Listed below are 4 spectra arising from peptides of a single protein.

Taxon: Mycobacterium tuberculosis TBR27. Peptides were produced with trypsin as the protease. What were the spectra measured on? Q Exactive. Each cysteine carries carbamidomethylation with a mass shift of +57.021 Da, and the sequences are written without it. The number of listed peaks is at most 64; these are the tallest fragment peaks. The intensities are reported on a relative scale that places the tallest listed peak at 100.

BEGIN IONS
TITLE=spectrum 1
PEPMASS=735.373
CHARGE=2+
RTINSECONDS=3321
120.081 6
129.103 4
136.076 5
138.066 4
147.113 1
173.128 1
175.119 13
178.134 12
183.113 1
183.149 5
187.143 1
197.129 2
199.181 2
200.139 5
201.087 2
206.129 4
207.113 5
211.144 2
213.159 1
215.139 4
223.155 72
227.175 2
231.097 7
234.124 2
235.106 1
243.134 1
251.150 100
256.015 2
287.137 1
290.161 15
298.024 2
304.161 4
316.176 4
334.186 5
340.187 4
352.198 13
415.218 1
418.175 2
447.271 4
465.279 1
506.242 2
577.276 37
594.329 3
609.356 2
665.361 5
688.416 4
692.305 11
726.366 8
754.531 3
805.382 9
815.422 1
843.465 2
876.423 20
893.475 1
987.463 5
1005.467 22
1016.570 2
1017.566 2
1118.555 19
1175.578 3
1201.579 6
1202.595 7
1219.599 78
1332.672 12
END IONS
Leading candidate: HLTIEAIDAAMER
Probability correct: 99%
Also possible: none
Ion assignments: 251.150 = b2; 1219.599 = y11; 223.155 = a2; 577.276 = y5; 1005.467 = y9; 876.423 = y8; 1118.555 = y10; 175.119 = y1; 352.198 = b3; 1332.672 = y12; 692.305 = y6; 805.382 = y7; 726.366 = prec-H2O++; 1202.595 = y11-H2O 13C; 1201.579 = y11-H2O; 334.186 = b3-H2O; 665.361 = b6; 987.463 = y9-H2O; 447.271 = b4-H2O; 215.139 = LT internal; 304.161 = y2; 594.329 = b5; 506.242 = y4; 197.129 = LT-H2O internal; 201.087 = EA internal; 418.175 = y3-NH3; 465.279 = b4; 893.475 = b8; 243.134 = IE internal; 287.137 = y2-NH3; 187.143 = LT-CO internal; 415.218 = TIEA internal

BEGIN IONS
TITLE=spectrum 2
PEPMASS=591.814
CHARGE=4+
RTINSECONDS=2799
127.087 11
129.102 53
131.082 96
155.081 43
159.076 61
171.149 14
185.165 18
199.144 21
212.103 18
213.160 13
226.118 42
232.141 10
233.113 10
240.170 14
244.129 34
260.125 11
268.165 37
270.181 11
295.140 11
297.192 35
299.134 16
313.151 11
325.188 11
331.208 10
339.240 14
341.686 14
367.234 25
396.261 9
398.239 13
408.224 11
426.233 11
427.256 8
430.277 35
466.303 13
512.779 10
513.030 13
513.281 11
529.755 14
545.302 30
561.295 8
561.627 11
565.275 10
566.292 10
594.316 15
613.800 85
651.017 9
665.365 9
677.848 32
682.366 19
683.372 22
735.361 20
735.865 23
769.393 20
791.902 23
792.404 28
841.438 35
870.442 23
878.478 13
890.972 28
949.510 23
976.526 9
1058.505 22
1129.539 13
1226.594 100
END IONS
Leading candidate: SATGPGIVVIDKPAGMTSHDVVGR
Probability correct: 99%
Also possible: none
Ion assignments: 1226.594 = y12; 131.082 = a2; 613.800 = y12++; 159.076 = b2; 155.081 = GP internal; 226.118 = PAG internal; 268.165 = PGI internal; 297.192 = KPA internal; 430.277 = y4; 841.438 = y16++; 244.129 = DK internal; 677.848 = y13++; 545.302 = y5; 890.972 = y17++; 792.404 = y15++ 13C; 367.234 = PGIV internal; 870.442 = y8; 791.902 = y15++; 735.865 = y14++ 13C; 683.372 = b8; 1058.505 = y10; 199.144 = VV internal; 735.361 = y14++; 769.393 = y7; 682.366 = y6; 185.165 = IV-CO internal; 212.103 = GPG internal; 299.134 = b4-H2O; 594.316 = y17+++; 529.755 = y10++; 171.149 = VV-CO internal; 341.686 = y6++; 1129.539 = y11; 466.303 = PGIVV internal; 213.160 = IV internal; 270.181 = GIV internal; 127.087 = GP-CO internal; 313.151 = TGPG internal; 260.125 = b3; 561.627 = y16+++ 13C; 325.188 = GPGI internal; 232.141 = y2; 565.275 = y11++; 331.208 = y3; 566.292 = b7-H2O; 651.017 = y19+++; 665.365 = b8-H2O; 427.256 = VVID internal; 561.295 = y16+++

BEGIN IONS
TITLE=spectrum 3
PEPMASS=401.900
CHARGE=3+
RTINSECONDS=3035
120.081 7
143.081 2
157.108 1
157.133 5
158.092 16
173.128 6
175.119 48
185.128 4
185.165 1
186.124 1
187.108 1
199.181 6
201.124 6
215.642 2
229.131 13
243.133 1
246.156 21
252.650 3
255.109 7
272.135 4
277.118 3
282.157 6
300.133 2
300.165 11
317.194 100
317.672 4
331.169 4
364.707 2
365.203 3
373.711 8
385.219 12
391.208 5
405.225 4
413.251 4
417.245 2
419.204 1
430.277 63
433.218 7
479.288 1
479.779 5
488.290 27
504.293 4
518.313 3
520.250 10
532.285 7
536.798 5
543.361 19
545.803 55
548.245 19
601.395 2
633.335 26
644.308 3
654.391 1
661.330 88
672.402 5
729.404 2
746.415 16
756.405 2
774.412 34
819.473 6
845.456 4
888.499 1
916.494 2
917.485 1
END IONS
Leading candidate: IDRFELLAAR
Probability correct: 99%
Also possible: none
Ion assignments: 317.194 = y3; 661.330 = b5; 430.277 = y4; 545.803 = y9++; 175.119 = y1; 774.412 = b6; 488.290 = y8++; 633.335 = a5; 246.156 = y2; 543.361 = y5; 548.245 = DRFE internal; 746.415 = a6; 158.092 = y1-NH3; 229.131 = y2-NH3; 385.219 = b3; 300.165 = y3-NH3; 433.218 = RFE internal; 532.285 = b4; 120.081 = Imm-F; 819.473 = y7; 201.124 = a2; 536.798 = y9-H2O++; 672.402 = y6; 157.133 = LA-CO internal; 413.251 = y4-NH3; 272.135 = DR internal; 504.293 = a4; 185.128 = LA internal; 331.169 = b5++; 277.118 = FE internal; 644.308 = b5-NH3; 143.081 = AA internal; 756.405 = b6-H2O; 215.642 = y4++; 419.204 = DRF internal; 157.108 = y1-H2O; 479.288 = y8-H2O++; 654.391 = y6-H2O; 243.133 = EL internal

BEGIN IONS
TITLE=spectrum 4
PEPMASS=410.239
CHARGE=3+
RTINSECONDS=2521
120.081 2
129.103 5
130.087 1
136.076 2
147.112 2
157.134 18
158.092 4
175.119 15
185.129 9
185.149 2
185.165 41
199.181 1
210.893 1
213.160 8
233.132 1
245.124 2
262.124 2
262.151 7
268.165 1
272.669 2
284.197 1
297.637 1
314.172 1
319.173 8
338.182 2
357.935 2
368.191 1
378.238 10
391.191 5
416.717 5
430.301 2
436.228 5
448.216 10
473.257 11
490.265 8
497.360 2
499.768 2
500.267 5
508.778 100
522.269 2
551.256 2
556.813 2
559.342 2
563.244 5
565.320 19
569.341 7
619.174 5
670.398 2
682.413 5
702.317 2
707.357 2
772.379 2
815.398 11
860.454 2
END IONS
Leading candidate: VIALLRDEGSR
Probability correct: 99%
Also possible: none
Ion assignments: 508.778 = y9++; 185.165 = a2; 565.320 = y10++; 157.134 = IA-CO internal; 175.119 = y1; 815.398 = y7-NH3; 473.257 = y8++; 448.216 = y4; 185.129 = IA internal; 213.160 = b2; 319.173 = y3; 262.151 = y2; 500.267 = y9-NH3++; 563.244 = y5; 416.717 = y7++; 158.092 = y1-NH3; 499.768 = y9-H2O++; 245.124 = y2-NH3; 702.317 = y6-NH3; 556.813 = y10-NH3++; 284.197 = b3

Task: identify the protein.
tRNA pseudouridine synthase B (truB, P9WHP7).

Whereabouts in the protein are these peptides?
SATGPGIVVIDKPAGMTSHDVVGR (2-25), HLTIEAIDAAMER (97-109), IDRFELLAAR (150-159), VIALLRDEGSR (273-283).

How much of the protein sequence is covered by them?
The covered part amounts to 58 of 298 residues (19%).